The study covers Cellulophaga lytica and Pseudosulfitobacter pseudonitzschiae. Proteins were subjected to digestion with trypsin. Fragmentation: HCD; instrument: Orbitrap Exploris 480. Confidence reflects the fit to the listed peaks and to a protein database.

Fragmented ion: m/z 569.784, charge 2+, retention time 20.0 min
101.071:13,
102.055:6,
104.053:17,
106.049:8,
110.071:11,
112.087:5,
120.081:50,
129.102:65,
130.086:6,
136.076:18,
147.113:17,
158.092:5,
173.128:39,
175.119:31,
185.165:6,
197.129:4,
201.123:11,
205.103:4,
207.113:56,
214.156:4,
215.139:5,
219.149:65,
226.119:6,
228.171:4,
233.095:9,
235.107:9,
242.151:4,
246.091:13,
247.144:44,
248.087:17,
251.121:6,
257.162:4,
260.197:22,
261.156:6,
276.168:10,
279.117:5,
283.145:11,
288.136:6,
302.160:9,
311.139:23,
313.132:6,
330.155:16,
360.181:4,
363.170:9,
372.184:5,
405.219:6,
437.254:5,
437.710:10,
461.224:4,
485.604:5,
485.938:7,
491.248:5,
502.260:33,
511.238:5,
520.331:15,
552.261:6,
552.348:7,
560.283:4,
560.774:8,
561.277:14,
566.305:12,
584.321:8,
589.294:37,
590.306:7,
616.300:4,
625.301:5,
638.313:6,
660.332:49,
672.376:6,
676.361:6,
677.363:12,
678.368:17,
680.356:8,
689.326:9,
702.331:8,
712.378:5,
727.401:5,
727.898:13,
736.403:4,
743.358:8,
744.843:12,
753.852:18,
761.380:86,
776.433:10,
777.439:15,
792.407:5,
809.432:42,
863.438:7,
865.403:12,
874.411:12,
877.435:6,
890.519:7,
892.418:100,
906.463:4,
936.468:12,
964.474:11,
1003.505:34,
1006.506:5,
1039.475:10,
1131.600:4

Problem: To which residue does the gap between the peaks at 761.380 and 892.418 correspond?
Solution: Delta = 131.038; match: methionine (M) (residue mass 131.040).

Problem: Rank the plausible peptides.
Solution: VFMTASPETR
P(correct): 99%

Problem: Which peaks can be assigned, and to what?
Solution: 102.06 [immonium E]; 104.05 [immonium M]; 112.09 [immonium R-17]; 120.08 [immonium F]; 158.09 [y1-17]; 175.12 [y1]; 205.10 [int(MT-28)]; 219.15 [a2]; 233.10 [int(MT)]; 247.14 [b2]; 251.12 [int(FM-28)]; 276.17 [y2]; 279.12 [int(FM)]; 437.71 [y8-18^2+]; 461.22 [b4-18]; 502.26 [y4]; 511.24 [y9-18^2+]; 560.77 [parent-18^2+]; 589.29 [y5]; 660.33 [y6]; 761.38 [y7]; 874.41 [y8-18]; 892.42 [y8]

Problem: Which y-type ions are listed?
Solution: y1, y2, y4, y5, y6, y7 and y8.

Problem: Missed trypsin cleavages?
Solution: No, none.

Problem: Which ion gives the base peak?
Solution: The peak at m/z 892.418 belongs to y8, i.e. the last 8 residues (MTASPETR), charge 1+.

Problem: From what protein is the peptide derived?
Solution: Cytidylate kinase (cmk, F0RGJ0, Cellulophaga lytica), residues 148 to 157.